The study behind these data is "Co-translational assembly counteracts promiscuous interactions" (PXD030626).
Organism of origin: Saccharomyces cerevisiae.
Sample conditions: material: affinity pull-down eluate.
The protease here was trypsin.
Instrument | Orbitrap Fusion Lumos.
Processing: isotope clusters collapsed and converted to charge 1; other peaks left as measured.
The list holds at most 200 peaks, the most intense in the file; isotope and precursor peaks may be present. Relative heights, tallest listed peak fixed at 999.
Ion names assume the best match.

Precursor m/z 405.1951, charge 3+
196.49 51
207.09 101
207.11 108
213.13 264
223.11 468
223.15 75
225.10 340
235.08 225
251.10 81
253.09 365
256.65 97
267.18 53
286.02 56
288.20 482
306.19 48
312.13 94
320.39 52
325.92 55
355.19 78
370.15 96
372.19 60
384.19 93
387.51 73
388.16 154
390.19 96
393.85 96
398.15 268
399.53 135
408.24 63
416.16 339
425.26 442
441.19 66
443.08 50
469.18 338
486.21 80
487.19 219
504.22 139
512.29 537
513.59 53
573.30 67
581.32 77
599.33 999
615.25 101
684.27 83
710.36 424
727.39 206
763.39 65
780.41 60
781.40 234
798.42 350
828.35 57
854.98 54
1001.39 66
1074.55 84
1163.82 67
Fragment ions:
288.20 → y2 +IR
425.26 → y3 +H
213.13 → y3^2+
512.29 → y4 +S
256.65 → y4^2+
599.33 → y5 +S
727.39 → y6 +Q
798.42 → y7 +A
253.09 → b2 +[Formyl]-HS
416.16 → b3 +Y
487.19 → b4 +A
615.25 → b5 +Q
408.24 → y3-NH3
581.32 → y5-H2O
710.36 → y6-NH3
355.19 → y6-H2O^2+
780.41 → y7-H2O
781.40 → y7-NH3
235.08 → b2-H2O
398.15 → b3-H2O
469.18 → b4-H2O
684.27 → b6-H2O
225.10 → a2
388.16 → a3
223.11 → int SY-CO
251.10 → int SY
312.13 → int SSH
Best match: [Formyl]-HSYAQSSHIR 85%
Precursor mass error: -0.1 ppm
Matched intensity: 78%
Bond coverage: 7 of 9
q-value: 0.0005